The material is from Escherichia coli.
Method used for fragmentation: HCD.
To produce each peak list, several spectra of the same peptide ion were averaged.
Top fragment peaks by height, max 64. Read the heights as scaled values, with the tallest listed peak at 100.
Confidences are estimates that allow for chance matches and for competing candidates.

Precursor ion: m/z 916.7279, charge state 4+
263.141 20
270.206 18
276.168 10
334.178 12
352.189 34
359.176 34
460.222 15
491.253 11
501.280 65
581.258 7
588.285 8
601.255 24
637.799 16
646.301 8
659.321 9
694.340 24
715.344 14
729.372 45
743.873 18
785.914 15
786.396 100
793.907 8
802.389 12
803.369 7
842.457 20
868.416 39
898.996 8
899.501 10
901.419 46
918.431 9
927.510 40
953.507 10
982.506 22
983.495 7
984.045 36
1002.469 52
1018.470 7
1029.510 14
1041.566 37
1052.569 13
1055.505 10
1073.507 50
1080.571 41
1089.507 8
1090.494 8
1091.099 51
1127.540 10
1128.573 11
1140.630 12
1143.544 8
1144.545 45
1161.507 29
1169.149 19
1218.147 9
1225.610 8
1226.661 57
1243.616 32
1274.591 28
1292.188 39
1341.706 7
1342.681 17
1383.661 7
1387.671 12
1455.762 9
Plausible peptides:
- VR[Deamidated]DDDIPGLVMDGVVDLGIIGENVLEEELLNRR, 0.90
Chemical formula: C157H263N43O55S
Share of listed intensity explained: 27%
Backbone bonds with an ion: 12 of 32
Protein: ATP phosphoribosyltransferase (hisG, P60757)
Position in protein: 53-85
Taxon: Escherichia coli
Residues the ladder does not order: V1-L9, G21-R33
Peaks accounted for: 785.91 = y13++, 842.46 = y14++, 899.00 = y15++, 899.50 = y15++ isotope, 927.51 = y16++, 982.51 = b9, 983.50 = b9 isotope, 984.05 = y17++, 1041.57 = y18++, 1091.10 = y19++, 1140.63 = y20++, 1169.15 = y21++, 1218.15 = y22-NH3++, 1226.66 = y22++, 1292.19 = y23++, 1341.71 = y24++